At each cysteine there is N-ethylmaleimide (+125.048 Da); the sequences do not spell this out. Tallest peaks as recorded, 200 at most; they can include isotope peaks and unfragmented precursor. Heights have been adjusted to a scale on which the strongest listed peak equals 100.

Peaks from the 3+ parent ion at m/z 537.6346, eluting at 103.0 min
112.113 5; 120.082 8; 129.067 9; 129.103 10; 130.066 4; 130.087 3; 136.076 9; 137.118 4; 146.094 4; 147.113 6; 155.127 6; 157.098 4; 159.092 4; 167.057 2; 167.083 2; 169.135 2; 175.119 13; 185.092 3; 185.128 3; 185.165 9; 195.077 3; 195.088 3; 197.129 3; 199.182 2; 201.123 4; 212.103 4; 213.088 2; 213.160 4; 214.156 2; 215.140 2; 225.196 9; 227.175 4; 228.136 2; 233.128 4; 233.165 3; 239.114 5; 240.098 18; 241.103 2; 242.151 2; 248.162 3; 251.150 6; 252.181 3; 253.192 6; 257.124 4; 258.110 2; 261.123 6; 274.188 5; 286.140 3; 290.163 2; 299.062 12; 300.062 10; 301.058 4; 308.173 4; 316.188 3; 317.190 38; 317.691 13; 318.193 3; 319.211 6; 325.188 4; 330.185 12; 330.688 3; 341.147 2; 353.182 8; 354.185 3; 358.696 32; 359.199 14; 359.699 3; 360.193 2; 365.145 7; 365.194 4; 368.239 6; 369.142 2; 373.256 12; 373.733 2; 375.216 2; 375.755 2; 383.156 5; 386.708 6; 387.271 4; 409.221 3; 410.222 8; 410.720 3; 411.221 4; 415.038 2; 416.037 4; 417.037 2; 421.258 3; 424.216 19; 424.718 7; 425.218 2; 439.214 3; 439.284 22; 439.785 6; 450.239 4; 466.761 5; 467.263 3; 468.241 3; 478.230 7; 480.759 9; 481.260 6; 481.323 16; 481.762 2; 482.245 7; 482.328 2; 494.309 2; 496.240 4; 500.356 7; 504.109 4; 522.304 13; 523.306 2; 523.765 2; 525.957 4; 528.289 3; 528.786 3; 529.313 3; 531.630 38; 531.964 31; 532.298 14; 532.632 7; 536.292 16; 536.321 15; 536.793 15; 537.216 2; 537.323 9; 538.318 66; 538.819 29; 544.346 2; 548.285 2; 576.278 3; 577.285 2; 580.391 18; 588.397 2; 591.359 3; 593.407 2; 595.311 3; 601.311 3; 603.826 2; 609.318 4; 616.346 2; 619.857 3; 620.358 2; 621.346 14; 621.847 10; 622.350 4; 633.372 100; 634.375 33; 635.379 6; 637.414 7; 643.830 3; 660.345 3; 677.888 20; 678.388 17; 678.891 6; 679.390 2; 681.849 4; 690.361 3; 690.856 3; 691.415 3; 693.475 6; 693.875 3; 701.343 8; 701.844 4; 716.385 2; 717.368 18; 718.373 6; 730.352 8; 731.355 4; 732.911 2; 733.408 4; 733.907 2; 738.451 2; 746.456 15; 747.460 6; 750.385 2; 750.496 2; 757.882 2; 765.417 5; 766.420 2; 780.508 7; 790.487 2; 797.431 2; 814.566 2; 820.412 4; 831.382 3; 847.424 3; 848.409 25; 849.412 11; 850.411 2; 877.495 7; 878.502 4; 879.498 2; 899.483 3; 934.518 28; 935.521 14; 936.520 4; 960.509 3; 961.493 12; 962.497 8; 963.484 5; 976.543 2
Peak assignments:
y5 633.372
precursor-H2O+++ 531.630
y5++ 317.190
y5 isotope 634.375
b7-H2O++ 358.696
precursor-H2O+++ isotope 531.964
y8 934.518
b8-NH3 848.409
y12++ 677.888
b8-H2O++ 424.216
b2-NH3 240.098
b7-NH3 717.368
y12++ isotope 678.388
y6 746.456
precursor-H2O+++ 2nd isotope 532.298
y11++ 621.346
y8 isotope 935.521
b7-H2O++ isotope 359.199
y1 175.119
b5-H2O 522.304
y5++ isotope 317.691
b6-H2O++ 330.185
b9-NH3 961.493
y3 373.256
b8-NH3 isotope 849.412
y11++ isotope 621.847
immonium Y 136.076
b9-H2O++ 480.759
b3-NH3 353.182
b9-NH3 isotope 962.497
b8-H2O++ isotope 424.718
precursor-H2O+++ 3rd isotope 532.632
y7 877.495
internal-PY 261.123
y12++ 2nd isotope 678.891
y5 2nd isotope 635.379
y6 isotope 747.460
b7-NH3 isotope 718.373
b9-H2O++ isotope 481.260
internal-IH 251.150
y2 274.188
b2-H2O 239.114
b2 257.124
y8 2nd isotope 936.520
internal-PY-CO 233.128
y7 isotope 878.502
y13-NH3++ 733.408
internal-GIH 308.173
internal-GIHG 365.194
y11++ 2nd isotope 622.350
b6-H2O++ isotope 330.688
b6-NH3 660.345
internal-IHGM 439.214
b3-NH3 isotope 354.185
b8-H2O 847.424
internal-HG 195.088
internal-LGIH 421.258
b9-H2O 960.509
y5++ 2nd isotope 318.193
b4-H2O 409.221
b7-H2O++ 2nd isotope 359.699
y13-NH3++ isotope 733.907
b8-H2O++ 2nd isotope 425.218
b8-NH3 2nd isotope 850.411
internal-QL-CO 214.156
y6++ 373.733
internal-PYV 360.193
b9-H2O++ 2nd isotope 481.762
y12++ 3rd isotope 679.390
internal-QL 242.151
b5-H2O isotope 523.306
y7 2nd isotope 879.498
b2-NH3 isotope 241.103
b7-H2O 716.385
y5-NH3 616.346
What it could be: {"QQLGIHGMLPYVVR": "99%"}
Modifications: none
Chemical formula: C73H119N21O18S
Precursor error: +3.5 ppm
Bonds covered: 9 of 13
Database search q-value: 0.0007
Observed mass: 1609.882 Da

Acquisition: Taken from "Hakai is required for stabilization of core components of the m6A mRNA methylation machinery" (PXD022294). Sample: Drosophila melanogaster. The sample: strain: S2R+; material: cells; silac mix: Hakai knockdown (heavy) vs lacZ control knockdown (light), forward. The digest was prepared with trypsin. Fragmentation was carried out by HCD, with Q Exactive Plus as the instrument.